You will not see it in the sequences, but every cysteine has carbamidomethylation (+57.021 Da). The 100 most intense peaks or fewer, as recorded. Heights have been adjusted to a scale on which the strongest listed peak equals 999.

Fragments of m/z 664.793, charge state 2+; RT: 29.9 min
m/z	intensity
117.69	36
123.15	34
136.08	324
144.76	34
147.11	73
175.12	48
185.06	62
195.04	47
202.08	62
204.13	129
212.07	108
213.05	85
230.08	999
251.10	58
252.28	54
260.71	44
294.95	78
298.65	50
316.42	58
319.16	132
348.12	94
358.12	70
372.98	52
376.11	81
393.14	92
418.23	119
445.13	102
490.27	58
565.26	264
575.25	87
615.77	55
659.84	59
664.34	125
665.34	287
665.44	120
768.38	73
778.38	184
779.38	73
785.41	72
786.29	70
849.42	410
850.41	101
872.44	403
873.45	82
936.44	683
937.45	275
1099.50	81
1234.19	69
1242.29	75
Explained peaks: 147.11 [y1 +K]; 204.13 [y2 +G]; 319.16 [y3 +D]; 418.23 [y4 +V]; 565.26 [y5 +M(ox)]; 778.38 [y7 +NV]; 849.42 [y8 +A]; 936.44 [y9 +S]; 1099.50 [y10 +Y]; 230.08 [b2 +DN]; 393.14 [b3 +Y]; 785.41 [y8-64]; 872.44 [y9-64]; 212.07 [b2-18]; 213.05 [b2-17]; 376.11 [b3-17]; 202.08 [a2]; 251.10 [int. YS]; 136.08 [imm(Y)]; 873.45 [y9-64 isotope]; 937.45 [y9 isotope]
Ranking:
#1 DNYSANVM(ox)VDGK (very strong)
Mods: oxidation on M8 | Chemical formula: C54H85N15O22S | Theoretical neutral mass: 1327.5714 Da | Explained intensity: 69% | Bond coverage: 9 of 11 | Neutral mass: 1327.571 Da | Residues the ladder does not order: D1-N2, N6-V7

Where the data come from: Origin (species): Homo sapiens. Dissociation method: HCD.